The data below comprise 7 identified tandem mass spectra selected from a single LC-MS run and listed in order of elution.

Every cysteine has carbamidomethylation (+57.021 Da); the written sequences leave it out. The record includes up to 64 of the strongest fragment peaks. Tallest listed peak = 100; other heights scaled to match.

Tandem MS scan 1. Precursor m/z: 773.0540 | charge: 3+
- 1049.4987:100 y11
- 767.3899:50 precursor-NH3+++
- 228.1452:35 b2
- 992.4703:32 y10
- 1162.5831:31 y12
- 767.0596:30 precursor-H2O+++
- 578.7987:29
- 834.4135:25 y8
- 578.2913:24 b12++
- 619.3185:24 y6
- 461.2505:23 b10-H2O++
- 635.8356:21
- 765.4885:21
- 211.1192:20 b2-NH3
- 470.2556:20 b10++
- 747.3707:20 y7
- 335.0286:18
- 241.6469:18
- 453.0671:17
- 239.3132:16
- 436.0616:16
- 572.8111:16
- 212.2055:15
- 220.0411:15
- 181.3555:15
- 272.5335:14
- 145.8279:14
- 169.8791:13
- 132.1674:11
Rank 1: ARPPSGSSKATDLGGTSQAGTSQR
Assignment confidence: 90%
Modified residues: none
Matched intensity: 62%

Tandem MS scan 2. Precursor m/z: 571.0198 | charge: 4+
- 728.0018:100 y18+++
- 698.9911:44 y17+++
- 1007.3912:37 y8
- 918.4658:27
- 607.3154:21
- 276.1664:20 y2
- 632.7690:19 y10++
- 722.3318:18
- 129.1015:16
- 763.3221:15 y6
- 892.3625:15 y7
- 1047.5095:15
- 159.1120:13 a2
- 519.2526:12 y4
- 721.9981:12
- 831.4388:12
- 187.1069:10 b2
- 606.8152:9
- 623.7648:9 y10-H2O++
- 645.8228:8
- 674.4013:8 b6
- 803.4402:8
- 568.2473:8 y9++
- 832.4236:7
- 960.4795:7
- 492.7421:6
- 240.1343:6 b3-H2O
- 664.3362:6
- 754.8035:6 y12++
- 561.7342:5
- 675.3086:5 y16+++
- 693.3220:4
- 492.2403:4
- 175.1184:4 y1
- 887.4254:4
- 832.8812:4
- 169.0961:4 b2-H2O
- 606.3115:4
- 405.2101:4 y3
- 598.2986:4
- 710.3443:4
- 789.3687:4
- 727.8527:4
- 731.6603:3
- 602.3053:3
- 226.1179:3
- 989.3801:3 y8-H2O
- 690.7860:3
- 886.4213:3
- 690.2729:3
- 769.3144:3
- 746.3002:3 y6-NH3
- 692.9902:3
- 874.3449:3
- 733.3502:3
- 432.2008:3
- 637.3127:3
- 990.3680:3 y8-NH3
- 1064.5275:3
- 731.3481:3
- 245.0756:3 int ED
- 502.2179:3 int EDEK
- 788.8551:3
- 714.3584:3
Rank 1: VSAIRFVEDEKDEEDNETR
Assignment confidence: 99%
Modified residues: none
Matched intensity: 58%

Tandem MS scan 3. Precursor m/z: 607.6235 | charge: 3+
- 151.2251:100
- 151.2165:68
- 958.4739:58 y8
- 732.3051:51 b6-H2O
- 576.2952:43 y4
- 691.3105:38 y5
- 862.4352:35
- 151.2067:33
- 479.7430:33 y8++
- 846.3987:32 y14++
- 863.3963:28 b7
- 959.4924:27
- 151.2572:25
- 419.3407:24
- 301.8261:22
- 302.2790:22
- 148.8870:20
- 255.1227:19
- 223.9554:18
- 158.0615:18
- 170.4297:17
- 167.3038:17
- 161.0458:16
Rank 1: EPQHEELPGLDSQWR
Assignment confidence: 90%
Modified residues: none
Matched intensity: 37%

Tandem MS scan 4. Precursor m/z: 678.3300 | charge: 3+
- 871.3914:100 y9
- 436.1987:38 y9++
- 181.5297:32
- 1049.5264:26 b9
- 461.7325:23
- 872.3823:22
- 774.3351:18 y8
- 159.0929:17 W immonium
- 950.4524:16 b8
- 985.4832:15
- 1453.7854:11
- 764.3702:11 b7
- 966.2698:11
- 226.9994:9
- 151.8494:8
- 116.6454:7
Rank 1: LGLHDNNWVLPCNGPGGGR
Assignment confidence: 90%
Modified residues: only the fixed ones
Matched intensity: 62%

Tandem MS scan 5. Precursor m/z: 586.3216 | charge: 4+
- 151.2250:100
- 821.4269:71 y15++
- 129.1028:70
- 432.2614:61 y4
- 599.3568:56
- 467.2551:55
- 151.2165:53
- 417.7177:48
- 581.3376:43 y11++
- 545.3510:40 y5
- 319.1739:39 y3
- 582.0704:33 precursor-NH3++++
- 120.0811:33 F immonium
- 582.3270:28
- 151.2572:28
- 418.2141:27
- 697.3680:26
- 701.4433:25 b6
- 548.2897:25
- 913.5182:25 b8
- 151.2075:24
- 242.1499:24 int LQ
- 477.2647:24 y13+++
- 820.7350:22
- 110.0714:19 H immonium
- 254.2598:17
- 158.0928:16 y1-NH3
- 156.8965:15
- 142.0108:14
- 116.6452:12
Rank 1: KILQAFPDMHNSSISKILGSR
Assignment confidence: 90%
Modified residues: none
Matched intensity: 42%

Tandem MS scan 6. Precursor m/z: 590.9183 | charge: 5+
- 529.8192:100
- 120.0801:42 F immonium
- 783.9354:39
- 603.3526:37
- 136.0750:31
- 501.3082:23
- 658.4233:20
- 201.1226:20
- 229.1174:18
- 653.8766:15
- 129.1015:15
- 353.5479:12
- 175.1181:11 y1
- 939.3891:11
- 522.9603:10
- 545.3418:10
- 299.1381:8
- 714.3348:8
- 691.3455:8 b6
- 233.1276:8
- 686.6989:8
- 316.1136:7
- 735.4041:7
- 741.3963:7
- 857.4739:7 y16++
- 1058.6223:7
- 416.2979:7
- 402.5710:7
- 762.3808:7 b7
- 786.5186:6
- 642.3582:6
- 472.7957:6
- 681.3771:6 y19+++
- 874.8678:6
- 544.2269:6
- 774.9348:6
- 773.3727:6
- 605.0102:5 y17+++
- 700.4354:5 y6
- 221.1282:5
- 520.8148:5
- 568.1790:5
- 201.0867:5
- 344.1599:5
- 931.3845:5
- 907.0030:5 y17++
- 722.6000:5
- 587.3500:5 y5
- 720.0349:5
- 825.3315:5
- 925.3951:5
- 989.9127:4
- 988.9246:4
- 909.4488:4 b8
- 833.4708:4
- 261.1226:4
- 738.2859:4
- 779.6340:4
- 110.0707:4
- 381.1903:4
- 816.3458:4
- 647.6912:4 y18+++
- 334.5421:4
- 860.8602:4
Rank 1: KTCTTVAFTQVNSEDKGALAKLVEAIR
Assignment confidence: 90%
Modified residues: only the fixed ones
Matched intensity: 16%

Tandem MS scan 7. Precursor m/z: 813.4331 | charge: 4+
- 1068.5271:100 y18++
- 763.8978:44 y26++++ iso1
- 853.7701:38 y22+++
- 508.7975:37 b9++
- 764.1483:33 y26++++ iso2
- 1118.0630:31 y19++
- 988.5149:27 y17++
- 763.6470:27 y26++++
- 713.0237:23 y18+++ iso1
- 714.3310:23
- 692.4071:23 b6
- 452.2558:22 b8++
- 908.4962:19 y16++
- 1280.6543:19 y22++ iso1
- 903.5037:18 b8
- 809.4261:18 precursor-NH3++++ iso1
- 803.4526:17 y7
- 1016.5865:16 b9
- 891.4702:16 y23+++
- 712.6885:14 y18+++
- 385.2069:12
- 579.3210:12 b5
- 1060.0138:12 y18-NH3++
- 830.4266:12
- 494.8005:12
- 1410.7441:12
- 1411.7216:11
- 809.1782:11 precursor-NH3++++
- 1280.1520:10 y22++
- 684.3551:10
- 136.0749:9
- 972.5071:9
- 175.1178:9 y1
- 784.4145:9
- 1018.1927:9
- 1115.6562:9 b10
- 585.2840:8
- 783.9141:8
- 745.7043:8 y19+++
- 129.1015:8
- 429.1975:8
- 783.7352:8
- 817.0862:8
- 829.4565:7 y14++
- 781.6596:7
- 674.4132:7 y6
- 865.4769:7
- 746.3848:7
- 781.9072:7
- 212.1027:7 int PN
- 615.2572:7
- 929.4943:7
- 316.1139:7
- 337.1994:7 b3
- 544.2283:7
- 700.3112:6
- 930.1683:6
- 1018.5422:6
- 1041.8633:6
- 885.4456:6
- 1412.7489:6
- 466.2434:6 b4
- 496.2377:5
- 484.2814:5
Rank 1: KAHEILPNLVCCSAKNLRDIDEVSSLLR
Assignment confidence: 90%
Modified residues: only the fixed ones
Matched intensity: 70%

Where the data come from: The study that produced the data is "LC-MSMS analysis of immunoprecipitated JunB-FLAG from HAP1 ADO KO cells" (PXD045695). Derived from Homo sapiens. Recorded for this sample: strain: HAP1; material: cells; genotype: ADO knockout, transfected with JUNB-FLAG plasmid; health: chronic myelogenous leukemia derived cell line; treatment: non-targeting control siRNA; dose: 25 nM siRNA; medium: IMDM; extract: JUNB-FLAG immunoprecipitation (Flag-Trap), Arg-C digest. Acquisition: HCD on Orbitrap Eclipse.